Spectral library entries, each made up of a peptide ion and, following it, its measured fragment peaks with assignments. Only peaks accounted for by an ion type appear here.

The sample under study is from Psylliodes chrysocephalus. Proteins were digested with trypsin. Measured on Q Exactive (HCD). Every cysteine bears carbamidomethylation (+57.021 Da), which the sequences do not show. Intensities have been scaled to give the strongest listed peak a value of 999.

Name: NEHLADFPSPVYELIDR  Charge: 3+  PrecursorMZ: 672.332
157.097	93	int PS-CO
169.134	353	int PV-CO
175.119	280	y1
185.092	123	int PS
197.128	233	int PV
293.113	85	int YE
381.152	230	b3
403.230	154	y3
494.234	170	b4
502.775	431	y8^2+
516.316	320	y4
565.275	101	b5
645.359	314	y5
680.300	414	b6
799.374	146	a7
808.419	999	y6
827.368	745	b7
907.491	278	y7
993.441	214	b9-H2O
1004.541	659	y8
1011.457	144	b9
1091.575	143	y9
ID confidence: 99%

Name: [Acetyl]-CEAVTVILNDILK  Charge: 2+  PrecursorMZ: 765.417
129.102	96	y1-H2O
130.087	41	y1-NH3
147.113	167	y1
175.053	61	a1
201.123	156	int VT
203.048	529	b1
227.177	37	int IL
260.196	96	y2
272.162	44	int AVT
300.154	63	int EAV
332.091	833	b2
343.159	93	int LND
403.128	999	b3
456.242	112	int ILND
502.193	171	b4
585.230	234	b5-H2O
602.346	130	y5
603.242	135	b5
684.303	133	b6-H2O
715.436	195	y6
828.522	363	y7
927.578	172	y8
1028.634	511	y9
1127.687	132	y10
ID confidence: 99%

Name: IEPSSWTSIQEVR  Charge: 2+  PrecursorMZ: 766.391
157.097	123	int PS-CO
175.119	135	y1
185.092	160	int PS
201.123	184	int SI
215.139	267	a2
243.133	213	b2
254.113	135	int PSS-H2O
272.123	128	int PSS
274.187	97	y2
403.229	65	y3
531.292	121	y4
544.278	70	y9-H2O^2+
636.323	154	y11-H2O^2+
644.375	75	y5
645.327	999	y11^2+
731.409	180	y6
832.452	352	y7
1018.532	166	y8
1105.567	234	y9
1192.605	148	y10
1289.647	326	y11
ID confidence: 99%

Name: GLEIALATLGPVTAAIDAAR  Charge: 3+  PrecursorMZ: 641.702
143.118	673	a2
155.081	186	int GP
169.133	281	int PV-CO
171.113	658	b2
185.129	180	int IA
197.129	192	int PV
300.155	558	b3
317.192	341	y3
371.190	199	int AAID
432.220	425	y4
456.282	176	a5
484.276	314	b5
492.775	205	y10^2+
545.304	481	y5
616.341	699	y6
687.379	655	y7
788.425	999	y8
984.549	498	y10
1041.566	624	y11
ID confidence: 99%

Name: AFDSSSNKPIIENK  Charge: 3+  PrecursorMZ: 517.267
120.081	986	Imm-F
129.102	318	y1-H2O
130.086	77	y1-NH3
147.113	143	y1
175.071	68	int SS
191.118	999	a2
219.113	212	b2
244.094	201	int EN
261.157	257	y2
263.103	82	int FD
372.189	85	y3-H2O
390.199	85	y3
503.284	88	y4
565.315	99	y10^2+
608.831	204	y11^2+
657.339	74	y12-H2O^2+
657.837	110	y12-NH3^2+
666.344	480	y12^2+
713.422	377	y6
775.403	158	parent^2+
ID confidence: 99%